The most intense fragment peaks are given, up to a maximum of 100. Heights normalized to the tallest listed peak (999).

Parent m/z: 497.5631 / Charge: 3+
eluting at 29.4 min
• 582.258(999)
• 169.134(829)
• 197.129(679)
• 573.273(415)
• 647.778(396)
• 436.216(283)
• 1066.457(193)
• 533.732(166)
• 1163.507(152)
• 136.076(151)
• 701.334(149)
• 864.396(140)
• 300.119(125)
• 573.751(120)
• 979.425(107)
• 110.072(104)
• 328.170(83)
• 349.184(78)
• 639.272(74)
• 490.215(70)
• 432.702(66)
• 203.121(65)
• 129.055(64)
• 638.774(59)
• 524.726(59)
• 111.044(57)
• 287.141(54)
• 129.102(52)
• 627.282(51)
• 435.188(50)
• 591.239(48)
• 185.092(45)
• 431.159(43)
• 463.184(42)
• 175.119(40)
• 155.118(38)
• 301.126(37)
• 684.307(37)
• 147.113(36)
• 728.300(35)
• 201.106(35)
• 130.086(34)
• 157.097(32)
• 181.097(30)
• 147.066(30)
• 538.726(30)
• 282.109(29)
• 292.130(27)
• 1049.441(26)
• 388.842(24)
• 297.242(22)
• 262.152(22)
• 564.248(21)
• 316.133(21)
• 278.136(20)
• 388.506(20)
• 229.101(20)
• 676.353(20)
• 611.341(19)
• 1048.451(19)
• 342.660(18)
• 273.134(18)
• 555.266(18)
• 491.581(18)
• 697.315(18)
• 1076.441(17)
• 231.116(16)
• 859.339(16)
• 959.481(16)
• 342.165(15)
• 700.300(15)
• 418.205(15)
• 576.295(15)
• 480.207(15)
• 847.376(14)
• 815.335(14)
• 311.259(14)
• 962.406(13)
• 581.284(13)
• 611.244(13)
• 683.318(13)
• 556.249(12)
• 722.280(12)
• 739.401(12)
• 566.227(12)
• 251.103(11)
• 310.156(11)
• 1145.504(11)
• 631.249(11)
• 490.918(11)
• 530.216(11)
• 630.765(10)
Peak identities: 175.119 (y1 +R) | 262.152 (y2 +S) | 349.184 (y3 +S) | 436.216 (y4 +S) | 573.273 (y5 +H) | 287.141 (y5++) | 701.334 (y6 +Q) | 864.396 (y7 +Y) | 432.702 (y7++) | 979.425 (y8 +D) | 490.215 (y8++) | 1066.457 (y9 +S) | 533.732 (y9++) | 1163.507 (y10 +P) | 582.258 (y10++) | 388.506 (y10+++) | 647.778 (y11++ +M) | 697.315 (y12++ +V) | 197.129 (b2 +PV) | 328.170 (b3 +M) | 627.282 (b6 +PSD) | 418.205 (y4-H2O) | 555.266 (y5-H2O) | 556.249 (y5-NH3) | 278.136 (y5-H2O++) | 683.318 (y6-H2O) | 684.307 (y6-NH3) | 342.165 (y6-H2O++) | 342.660 (y6-NH3++) | 847.376 (y7-NH3) | 962.406 (y8-NH3) | 1048.451 (y9-H2O) | 524.726 (y9-H2O++) | 1145.504 (y10-H2O) | 573.751 (y10-NH3++) | 638.774 (y11-H2O++) | 310.156 (b3-H2O) | 169.134 (a2) | 157.097 (int. PS-CO) | 185.092 (int. PS) | 201.106 (int. MP-CO) | 203.121 (int. VM-CO) | 229.101 (int. MP) | 231.116 (int. VM) | 282.109 (int. PSD-H2O) | 292.130 (int. YQ) | 300.119 (int. PSD) | 316.133 (int. MPS) | 431.159 (int. MPSD) | 463.184 (int. PSDY) | 591.239 (int. PSDYQ) | 728.300 (int. PSDYQH) | 110.072 (Imm-H) | 136.076 (Imm-Y) | 388.842 (y10+++ M+1) | 639.272 (y11-H2O++ M+1)
Proposed sequence: PVMPSDYQHSSSR, probability 99%
PTMs: none; Chemical formula: C62H95N19O22S; Explained intensity: 88%; Cleavages seen: 12 of 12; From protein: Cyclin-dependent kinase 19 (CDK19, Q9BWU1); Residues whose order the peaks leave open: none

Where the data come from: The sample originates from Homo sapiens. Tandem mass spectra were obtained by HCD.